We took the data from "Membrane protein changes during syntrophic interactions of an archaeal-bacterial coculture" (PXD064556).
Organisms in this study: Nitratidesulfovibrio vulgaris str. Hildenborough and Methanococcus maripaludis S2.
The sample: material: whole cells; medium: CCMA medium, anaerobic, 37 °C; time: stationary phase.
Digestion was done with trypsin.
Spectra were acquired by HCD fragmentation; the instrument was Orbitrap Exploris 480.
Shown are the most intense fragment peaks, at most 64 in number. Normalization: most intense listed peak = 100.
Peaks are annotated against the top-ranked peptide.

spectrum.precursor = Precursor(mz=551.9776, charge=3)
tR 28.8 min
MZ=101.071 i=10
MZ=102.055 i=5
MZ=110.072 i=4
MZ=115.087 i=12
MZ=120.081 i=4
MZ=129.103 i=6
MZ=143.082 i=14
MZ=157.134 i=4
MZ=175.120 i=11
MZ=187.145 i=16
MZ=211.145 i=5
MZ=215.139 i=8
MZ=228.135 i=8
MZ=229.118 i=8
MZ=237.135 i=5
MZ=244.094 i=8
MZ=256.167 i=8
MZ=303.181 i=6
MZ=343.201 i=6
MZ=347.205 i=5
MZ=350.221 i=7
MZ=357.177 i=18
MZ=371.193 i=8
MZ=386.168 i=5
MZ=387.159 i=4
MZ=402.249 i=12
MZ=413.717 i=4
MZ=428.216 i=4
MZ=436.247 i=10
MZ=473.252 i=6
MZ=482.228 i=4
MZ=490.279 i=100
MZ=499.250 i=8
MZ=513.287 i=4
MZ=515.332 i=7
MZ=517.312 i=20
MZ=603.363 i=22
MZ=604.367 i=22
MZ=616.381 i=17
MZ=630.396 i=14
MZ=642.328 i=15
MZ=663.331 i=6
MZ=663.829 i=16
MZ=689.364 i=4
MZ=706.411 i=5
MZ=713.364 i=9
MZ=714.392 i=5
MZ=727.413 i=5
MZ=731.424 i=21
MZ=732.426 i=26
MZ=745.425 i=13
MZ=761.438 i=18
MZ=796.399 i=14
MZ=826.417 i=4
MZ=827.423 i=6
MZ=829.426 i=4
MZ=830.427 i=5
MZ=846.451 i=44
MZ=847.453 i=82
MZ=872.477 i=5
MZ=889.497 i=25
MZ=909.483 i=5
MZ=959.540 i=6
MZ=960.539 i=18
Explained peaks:
mz,ion
175.120,y1 +R
303.181,y2 +Q
402.249,y3 +V
515.332,y4 +L
616.381,y5 +T
745.425,y6 +E
237.135,b2 +VH
350.221,b3 +I
513.287,b4 +Y
642.328,b5 +E
796.399,b7 +PG
909.483,b8 +L
727.413,y6-H2O
101.071,imm Q
102.055,imm E
110.072,imm H
Plausible peptides:
  VHIYEPGLETLVQR: 0.90
Intensity explained: 17%
Protein match: UDP-glucose 6-dehydrogenase (ugd, Q72AT3)
Organism: Nitratidesulfovibrio vulgaris
Precursor neutral mass: 1652.911 Da
Order not fixed by the main ion series: V1-H2, P6-G7
Looks chimeric with: AAIDQIPAFR [z=2] - b2 143.082, b3 256.167, b4 371.193, y4 490.279, b5 499.250, y5 603.363, y6 731.424, y7 846.451, y8 959.540